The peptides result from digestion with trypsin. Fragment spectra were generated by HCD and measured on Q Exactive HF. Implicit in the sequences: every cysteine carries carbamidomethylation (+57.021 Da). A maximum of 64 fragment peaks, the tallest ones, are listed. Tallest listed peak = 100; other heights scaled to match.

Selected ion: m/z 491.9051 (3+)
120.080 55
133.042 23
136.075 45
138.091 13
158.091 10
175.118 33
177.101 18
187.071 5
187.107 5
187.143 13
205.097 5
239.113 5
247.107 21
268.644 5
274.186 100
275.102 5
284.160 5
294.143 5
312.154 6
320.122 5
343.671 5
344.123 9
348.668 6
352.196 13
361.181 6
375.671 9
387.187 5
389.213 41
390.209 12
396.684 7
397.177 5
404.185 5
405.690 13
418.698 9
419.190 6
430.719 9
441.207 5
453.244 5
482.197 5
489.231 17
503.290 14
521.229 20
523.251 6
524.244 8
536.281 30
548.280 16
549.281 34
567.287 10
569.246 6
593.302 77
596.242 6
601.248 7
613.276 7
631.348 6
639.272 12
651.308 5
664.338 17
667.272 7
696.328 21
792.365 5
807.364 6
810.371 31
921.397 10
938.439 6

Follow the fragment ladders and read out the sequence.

The precursor's neutral mass is 1472.693 Da, given m/z 491.9051 and charge 3+.

y ladder, read from the C-terminal end, beginning with water plus a proton (19.018):
y1 175.118: +156.100 = R
y2 274.186: +99.068 = V
y3 389.213: +115.027 = D
y4 536.281: +147.068 = F
y5 593.302: +57.021 = G
y6 664.338: +71.036 = A
Last y ion to whole peptide (MH+): 809.36 = a stretch of undetermined residues

Series: b; read from: N-terminus; start: a proton (1.007):
b? 352.196: +351.189 = a stretch of undetermined residues
b? 453.244: +101.048 = T
b? 567.287: +114.043 = a mass that would fit N, or G + G
b? 696.328: +129.041 = E
b? 810.371: +114.043 = N

So far the sequence reads [351.189 Da]T[114.043 Da]ENAGFDVR, with masses in place of the unread parts.

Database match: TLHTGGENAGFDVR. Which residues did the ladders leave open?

351.189 Da is TLH, whose residues add up to 351.191.
114.043 Da is GG, whose residues add up to 114.043.
Calculated mass 1472.701 Da; observed 1472.693 Da.

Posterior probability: 0.99
Fragment annotation: [(274.186, "y(2)"), (593.302, "y(5)"), (120.080, "immonium F"), (389.213, "y(3)"), (549.281, "b(6)-H2O"), (175.118, "y(1)"), (810.371, "b(8)"), (536.281, "y(4)"), (696.328, "b(7)"), (177.101, "GF-CO internal"), (664.338, "y(6)"), (187.143, "a(2)"), (352.196, "b(3)"), (405.690, "b(8)(2+)"), (921.397, "b(10)-NH3"), (158.091, "y(1)-NH3"), (567.287, "b(6)"), (396.684, "b(8)-H2O(2+)"), (419.190, "GFDV internal"), (348.668, "b(7)(2+)"), (397.177, "b(8)-NH3(2+)"), (441.207, "b(9)(2+)"), (453.244, "b(4)"), (792.365, "b(8)-H2O"), (268.644, "y(4)(2+)"), (320.122, "GFD internal"), (239.113, "HT internal"), (187.071, "GE internal"), (205.097, "GF internal")]